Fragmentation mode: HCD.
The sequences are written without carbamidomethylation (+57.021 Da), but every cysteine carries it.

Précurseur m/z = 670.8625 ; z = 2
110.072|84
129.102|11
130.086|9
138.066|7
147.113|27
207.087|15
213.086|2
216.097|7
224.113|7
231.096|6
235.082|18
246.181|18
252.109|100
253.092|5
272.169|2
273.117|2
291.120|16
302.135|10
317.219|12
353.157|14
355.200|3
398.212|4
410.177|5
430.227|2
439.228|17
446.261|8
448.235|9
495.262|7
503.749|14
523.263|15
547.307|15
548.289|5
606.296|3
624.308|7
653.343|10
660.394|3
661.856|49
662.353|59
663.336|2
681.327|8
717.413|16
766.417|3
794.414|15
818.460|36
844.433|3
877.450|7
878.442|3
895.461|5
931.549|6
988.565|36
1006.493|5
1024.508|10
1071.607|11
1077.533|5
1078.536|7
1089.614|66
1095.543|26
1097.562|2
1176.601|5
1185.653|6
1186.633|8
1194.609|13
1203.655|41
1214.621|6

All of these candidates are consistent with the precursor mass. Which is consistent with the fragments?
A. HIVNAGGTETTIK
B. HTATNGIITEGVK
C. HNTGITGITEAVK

HNTGITGITEAVK, choice C.

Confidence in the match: 99%
Labelled peaks: 147.113 y1 | 246.181 y2 | 317.219 y3 | 446.261 y4 | 547.307 y5 | 660.394 y6 | 717.413 y7 | 818.460 y8 | 931.549 y9 | 988.565 y10 | 1089.614 y11 | 1203.655 y12 | 252.109 b2 | 353.157 b3 | 410.177 b4 | 523.263 b5 | 624.308 b6 | 681.327 b7 | 794.414 b8 | 895.461 b9 | 448.235 b9++ | 1024.508 b10 | 1095.543 b11 | 1194.609 b12 | 129.102 y1-H2O | 130.086 y1-NH3 | 1071.607 y11-H2O | 1185.653 y12-H2O | 1186.633 y12-NH3 | 235.082 b2-NH3 | 606.296 b6-H2O | 877.450 b9-H2O | 878.442 b9-NH3 | 439.228 b9-H2O++ | 1006.493 b10-H2O | 503.749 b10-H2O++ | 1077.533 b11-H2O | 1176.601 b12-H2O | 224.113 a2 | 766.417 a8 | 661.856 p-H2O++ | 662.353 p-NH3++ | 213.086 internal TE-H2O | 216.097 internal NT | 231.096 internal TE | 273.117 internal NTG | 302.135 internal TEA | 110.072 imm H